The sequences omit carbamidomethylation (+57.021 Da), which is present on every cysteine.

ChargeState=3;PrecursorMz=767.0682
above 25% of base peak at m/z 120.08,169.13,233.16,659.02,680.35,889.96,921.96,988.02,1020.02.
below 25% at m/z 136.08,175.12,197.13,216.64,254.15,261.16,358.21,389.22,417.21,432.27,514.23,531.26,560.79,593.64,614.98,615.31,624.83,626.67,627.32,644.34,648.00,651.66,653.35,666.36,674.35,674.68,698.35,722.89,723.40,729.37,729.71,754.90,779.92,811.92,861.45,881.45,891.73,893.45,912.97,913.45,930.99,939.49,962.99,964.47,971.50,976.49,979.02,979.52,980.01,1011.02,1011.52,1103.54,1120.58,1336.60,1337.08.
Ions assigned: y1 = 175.12, y3 = 432.27, y3²⁺ = 216.64, y9 = 1120.58, y9²⁺ = 560.79, y10²⁺ = 624.83, y11²⁺ = 698.35, y12²⁺ = 754.90, y13²⁺ = 811.92, y14²⁺ = 893.45, y15²⁺ = 921.96, y16²⁺ = 971.50, y16³⁺ = 648.00, y17²⁺ = 1020.02, y17³⁺ = 680.35, y18³⁺ = 729.37, b2 = 261.16, b3 = 358.21, y9-NH3 = 1103.54, y11-CH4SO²⁺ = 666.36, y13-CH4SO²⁺ = 779.92, y14-CH4SO²⁺ = 861.45, y15-CH4SO²⁺ = 889.96, y15-NH3²⁺ = 913.45, y16-CH4SO²⁺ = 939.49, y16-NH3²⁺ = 962.99, y17-CH4SO²⁺ = 988.02, y17-H2O²⁺ = 1011.02, y17-NH3²⁺ = 1011.52, b17-NH3²⁺ = 976.49, a2 = 233.16, int PV-CO = 169.13, int PV = 197.13, int PVG = 254.15, int LM(+15.99)K = 389.22, int PVGY = 417.21, int PVGYN = 531.26, int PVGYNL = 644.34, Imm-F = 120.08, Imm-Y = 136.08, y18³⁺ M+1 = 729.71
Sequence: LFPVGYNLM(+15.99)KPFLSEDTRR
Assignment confidence: firm, 99%
Next best: none
Molecular formula: C105H163N27O29S; Theoretical neutral mass: 2298.1831 Da; Error: -0.1 ppm; Explained intensity: 82%; Cleavages seen: 12 of 18; Organism: Homo sapiens; Order taken from the database: P11-D16, T17-R18

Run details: Species: Homo sapiens. Proteolytic enzyme: trypsin. The fragmentation method was HCD.